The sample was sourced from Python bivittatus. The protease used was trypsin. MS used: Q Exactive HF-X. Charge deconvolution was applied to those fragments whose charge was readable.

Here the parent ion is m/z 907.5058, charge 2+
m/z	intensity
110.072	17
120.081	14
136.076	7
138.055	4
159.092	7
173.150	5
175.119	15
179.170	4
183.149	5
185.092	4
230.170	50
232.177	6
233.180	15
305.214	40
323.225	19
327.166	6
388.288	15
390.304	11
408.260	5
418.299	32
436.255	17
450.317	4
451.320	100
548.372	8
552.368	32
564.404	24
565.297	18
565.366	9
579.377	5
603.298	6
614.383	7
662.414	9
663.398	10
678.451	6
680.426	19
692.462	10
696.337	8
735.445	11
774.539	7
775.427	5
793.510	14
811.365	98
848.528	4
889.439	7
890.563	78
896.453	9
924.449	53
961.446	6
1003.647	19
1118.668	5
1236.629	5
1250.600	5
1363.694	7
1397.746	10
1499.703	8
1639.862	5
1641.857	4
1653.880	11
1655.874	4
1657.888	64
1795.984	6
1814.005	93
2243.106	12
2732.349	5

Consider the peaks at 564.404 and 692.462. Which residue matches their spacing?
The spacing comes out at 128.058. That corresponds to glutamine (Q), residue mass 128.059.

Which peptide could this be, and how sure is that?
1. [TMTpro]-MEMDIPTQIK[TMTpro] (0.99)

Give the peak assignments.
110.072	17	none
120.081	14	none
136.076	7	none
138.055	4	none
159.092	7	none
173.150	5	none
175.119	15	none
179.170	4	none
183.149	5	none
185.092	4	none
230.170	50	none
232.177	6	none
233.180	15	none
305.214	40	cleaved tag
323.225	19	none
327.166	6	internal PTQ
388.288	15	none
390.304	11	none
408.260	5	a1
418.299	32	none
436.255	17	b1
450.317	4	none
451.320	100	y1
548.372	8	none
552.368	32	none
564.404	24	y2
565.297	18	b2
565.366	9	none
579.377	5	none
603.298	6	none
614.383	7	none
662.414	9	none
663.398	10	none
678.451	6	none
680.426	19	none
692.462	10	y3
696.337	8	b3
735.445	11	none
774.539	7	none
775.427	5	none
793.510	14	y4
811.365	98	b4
848.528	4	none
889.439	7	none
890.563	78	y5
896.453	9	a5
924.449	53	b5
961.446	6	none
1003.647	19	y6
1118.668	5	y7
1236.629	5	none
1250.600	5	b8
1363.694	7	b9
1397.746	10	none
1499.703	8	none
1639.862	5	none
1641.857	4	none
1653.880	11	none
1655.874	4	none
1657.888	64	none
1795.984	6	none
1814.005	93	p
2243.106	12	none
2732.349	5	none

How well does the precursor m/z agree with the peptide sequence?
Expected m/z 907.5060; deviation -0.2 ppm.

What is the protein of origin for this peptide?
Titin (TTN, A0A9F5I8Y1), residues 786 to 795.

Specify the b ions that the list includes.
b1, b2, b3, b4, b5, b8 and b9.